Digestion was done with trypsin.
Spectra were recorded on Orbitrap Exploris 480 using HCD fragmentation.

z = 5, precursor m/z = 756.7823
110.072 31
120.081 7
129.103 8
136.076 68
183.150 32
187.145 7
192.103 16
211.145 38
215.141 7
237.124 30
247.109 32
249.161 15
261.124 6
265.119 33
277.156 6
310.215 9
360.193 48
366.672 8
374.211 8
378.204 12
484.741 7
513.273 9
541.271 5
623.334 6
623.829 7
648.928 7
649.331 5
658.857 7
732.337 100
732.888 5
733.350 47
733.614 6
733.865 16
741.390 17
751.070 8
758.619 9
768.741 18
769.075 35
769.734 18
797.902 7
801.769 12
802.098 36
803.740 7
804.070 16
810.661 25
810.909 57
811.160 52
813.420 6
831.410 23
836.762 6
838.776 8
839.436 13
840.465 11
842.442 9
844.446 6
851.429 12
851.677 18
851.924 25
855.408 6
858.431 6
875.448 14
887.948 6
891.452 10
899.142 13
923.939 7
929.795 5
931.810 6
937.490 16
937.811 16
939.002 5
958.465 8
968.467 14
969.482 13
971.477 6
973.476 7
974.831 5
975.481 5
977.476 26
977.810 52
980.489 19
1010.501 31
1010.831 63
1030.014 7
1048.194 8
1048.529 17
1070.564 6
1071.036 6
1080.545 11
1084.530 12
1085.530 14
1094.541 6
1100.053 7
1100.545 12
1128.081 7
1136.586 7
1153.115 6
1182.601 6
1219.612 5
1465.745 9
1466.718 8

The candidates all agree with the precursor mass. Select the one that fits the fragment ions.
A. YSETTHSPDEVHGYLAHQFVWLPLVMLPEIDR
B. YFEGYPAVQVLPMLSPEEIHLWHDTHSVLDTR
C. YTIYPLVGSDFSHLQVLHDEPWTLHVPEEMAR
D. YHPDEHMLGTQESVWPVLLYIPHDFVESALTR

C, which is YTIYPLVGSDFSHLQVLHDEPWTLHVPEEMAR.

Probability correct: 99%
Annotation: {"110.072": "H immonium", "120.081": "F immonium", "136.076": "Y immonium", "237.124": "a2", "247.109": "b2-H2O", "265.119": "b2", "310.215": "internal PLV", "360.193": "b3-H2O", "366.672": "y6^2", "374.211": "internal IYP", "378.204": "b3", "484.741": "y8^2", "513.273": "a4", "541.271": "b4", "732.337": "y6", "797.902": "y13^2", "831.410": "y7", "855.408": "y14^2", "923.939": "y15^2", "958.465": "y24^3", "968.467": "y8", "971.477": "y16-H2O^2", "977.476": "y25^3", "977.810": "y25^3 13C", "980.489": "y16^2", "1010.501": "y26^3", "1010.831": "y26^3 13C", "1030.014": "y17^2", "1048.194": "y27^3", "1048.529": "y27^3 13C", "1080.545": "y28^3", "1085.530": "y18-NH3^2", "1182.601": "y10", "1465.745": "y12", "1466.718": "b25-NH3^2"}